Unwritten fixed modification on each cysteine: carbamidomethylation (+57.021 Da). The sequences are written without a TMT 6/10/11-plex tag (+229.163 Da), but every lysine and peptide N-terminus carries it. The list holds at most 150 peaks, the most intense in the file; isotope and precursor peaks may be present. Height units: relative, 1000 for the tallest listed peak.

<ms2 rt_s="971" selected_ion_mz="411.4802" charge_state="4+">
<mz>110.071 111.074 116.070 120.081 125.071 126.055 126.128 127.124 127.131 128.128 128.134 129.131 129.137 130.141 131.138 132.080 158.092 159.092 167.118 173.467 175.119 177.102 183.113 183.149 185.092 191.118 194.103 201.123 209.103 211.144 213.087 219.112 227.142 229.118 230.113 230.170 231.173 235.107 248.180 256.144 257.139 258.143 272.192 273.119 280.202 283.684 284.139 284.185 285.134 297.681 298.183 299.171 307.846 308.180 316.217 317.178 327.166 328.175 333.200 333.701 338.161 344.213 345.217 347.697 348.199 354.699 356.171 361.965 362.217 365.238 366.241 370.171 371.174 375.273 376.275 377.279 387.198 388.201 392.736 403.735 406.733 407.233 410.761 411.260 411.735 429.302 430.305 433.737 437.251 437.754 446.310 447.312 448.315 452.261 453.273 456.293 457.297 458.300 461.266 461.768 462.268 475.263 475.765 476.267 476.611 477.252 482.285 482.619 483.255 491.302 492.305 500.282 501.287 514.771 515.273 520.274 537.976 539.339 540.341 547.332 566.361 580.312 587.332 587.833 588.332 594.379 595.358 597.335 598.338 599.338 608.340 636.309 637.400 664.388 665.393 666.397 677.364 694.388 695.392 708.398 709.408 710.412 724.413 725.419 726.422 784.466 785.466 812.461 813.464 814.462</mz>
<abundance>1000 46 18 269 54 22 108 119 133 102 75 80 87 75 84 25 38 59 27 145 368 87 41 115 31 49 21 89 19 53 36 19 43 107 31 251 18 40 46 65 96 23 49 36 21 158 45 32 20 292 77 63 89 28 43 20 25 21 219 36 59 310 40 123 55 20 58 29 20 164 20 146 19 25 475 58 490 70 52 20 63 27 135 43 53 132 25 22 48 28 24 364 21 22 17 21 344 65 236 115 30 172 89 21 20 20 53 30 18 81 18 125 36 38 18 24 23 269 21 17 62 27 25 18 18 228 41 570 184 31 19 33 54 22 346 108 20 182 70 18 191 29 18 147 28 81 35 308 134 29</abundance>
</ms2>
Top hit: NLHAFHPPLPDR
Posterior probability: 99%
Other contenders: none
Mods: only the fixed ones | Calculated mass: 1641.8942 Da | Share of listed intensity explained: 64% | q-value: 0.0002 | From protein: Polyamine oxidase-like protein (CTHT_0063360, G0SED5) | Precursor neutral mass: 1641.892 Da | Order not shown by the fragments: P10-D11
Fragment annotation: 110.071 (imm(H)), 597.335 (y5+), 387.198 (y3+), 175.119 (y1+), 665.393 (b4+), 457.297 (b2+), 344.213 (b1+), 812.461 (b5+), 297.681 (b3++), 120.081 (imm(F)), 230.170 (cleaved tag), 333.200 (b4++), 598.338 (y5+ isotope), 694.388 (y6+), 475.263 (b6++), 370.171 (y3-NH3+), 813.464 (b5+ isotope), 127.131 (tag reporter), 429.302 (a2+), 500.282 (y4+), 347.697 (y6++), 127.124 (tag reporter), 183.149 (int PL-CO), 126.128 (tag reporter), 666.397 (b4+ isotope), 128.128 (tag reporter), 257.139 (int FH-CO), 475.765 (b6++ isotope), 129.137 (tag reporter), 131.138 (tag reporter), 784.466 (a5+), 129.131 (tag reporter), 298.183 (b3++ isotope), 128.134 (tag reporter), 130.141 (tag reporter), 388.201 (y3+ isotope), 695.392 (y6+ isotope), 458.300 (b2+ isotope), 406.733 (b5++), 299.171 (y5++), 566.361 (a3+), 356.171 (int HAF), 348.199 (y6++ isotope), 637.400 (a4+), 211.144 (int PL), 191.118 (int AF-CO), 111.074 (imm(H) isotope), 316.217 (a1+), 345.217 (b1+ isotope), 158.092 (y1-NH3+), 333.701 (b4++ isotope), 273.119 (y2-NH3+), 501.287 (y4+ isotope), 213.087 (int PD), 785.466 (a5+ isotope), 599.338 (y5+ 2nd isotope), 185.092 (int PD-CO), 814.462 (b5+ 2nd isotope), 407.233 (b5++ isotope), 580.312 (y5-NH3+), 430.305 (a2+ isotope), 520.274 (int PPLPD), 258.143 (int FH-CO isotope), 194.103 (y3++), 476.267 (b6++ 2nd isotope), 285.134 (int FH), 317.178 (b6+++), 677.364 (y6-NH3+), 219.112 (int AF), 209.103 (int HA), 371.174 (y3-NH3+ isotope), 483.255 (y4-NH3+), 231.173 (cleaved tag isotope)

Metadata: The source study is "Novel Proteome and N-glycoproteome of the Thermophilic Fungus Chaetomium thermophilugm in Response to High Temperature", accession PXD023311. The sample comes from Thermochaetoides thermophila. Recorded for this sample: strain: CGMCC 3.17990; material: mycelium; medium: CCM medium; time: 3 days growth; temperature: 30, 50 and 55 °C mixed in one TMT set; fraction: 15. Proteolysis was carried out with trypsin. How were the spectra acquired? On Q Exactive Plus, using HCD.